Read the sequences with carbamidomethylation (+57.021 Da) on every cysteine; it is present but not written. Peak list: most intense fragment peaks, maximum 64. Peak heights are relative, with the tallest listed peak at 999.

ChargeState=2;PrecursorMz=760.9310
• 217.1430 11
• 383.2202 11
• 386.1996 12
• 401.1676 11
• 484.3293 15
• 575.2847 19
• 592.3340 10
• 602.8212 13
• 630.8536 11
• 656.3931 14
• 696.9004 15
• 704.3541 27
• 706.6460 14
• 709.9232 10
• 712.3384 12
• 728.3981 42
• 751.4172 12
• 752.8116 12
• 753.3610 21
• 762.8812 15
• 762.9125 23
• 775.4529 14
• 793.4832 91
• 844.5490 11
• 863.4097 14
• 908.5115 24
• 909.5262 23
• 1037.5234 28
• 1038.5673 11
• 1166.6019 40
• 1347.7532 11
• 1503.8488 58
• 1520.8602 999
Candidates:
#1 KLLEEDPTLVHAR - probable
Modified residues: none; Elemental formula: C67H113N19O21; Monoisotopic mass: 1519.8358 Da; Mass error: +7.6 ppm; Matched intensity: 13%; Bond coverage: 4 of 12; Protein: Serine/threonine-protein kinase VIK (VIK, Q9XI87); Taxon: Arabidopsis thaliana; Observed mass: 1519.847 Da; Residues the ladder does not order: K1-L3, P7-V10, H11-R13
Annotated peaks:
• 217.1430 11 (?)
• 383.2202 11 (y_3)
• 386.1996 12 (?)
• 401.1676 11 (?)
• 484.3293 15 (?)
• 575.2847 19 (?)
• 592.3340 10 (?)
• 602.8212 13 (?)
• 630.8536 11 (?)
• 656.3931 14 (?)
• 696.9004 15 (?)
• 704.3541 27 (?)
• 706.6460 14 (?)
• 709.9232 10 (?)
• 712.3384 12 (?)
• 728.3981 42 (b_6)
• 751.4172 12 (?)
• 752.8116 12 (?)
• 753.3610 21 (?)
• 762.8812 15 (?)
• 762.9125 23 (?)
• 775.4529 14 (?)
• 793.4832 91 (y_7)
• 844.5490 11 (?)
• 863.4097 14 (?)
• 908.5115 24 (y_8)
• 909.5262 23 (?)
• 1037.5234 28 (?)
• 1038.5673 11 (?)
• 1166.6019 40 (y_10)
• 1347.7532 11 (?)
• 1503.8488 58 (?)
• 1520.8602 999 (?)

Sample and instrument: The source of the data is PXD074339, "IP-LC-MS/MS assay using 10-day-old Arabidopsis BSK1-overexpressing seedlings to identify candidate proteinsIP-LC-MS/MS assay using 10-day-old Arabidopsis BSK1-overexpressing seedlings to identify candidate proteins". Sample from Arabidopsis thaliana. The sample: material: seedlings; time: 10 days; extract: anti-GFP immunoprecipitation. The enzyme used for digestion was trypsin. Instrument: timsTOF Pro; fragmentation: CID.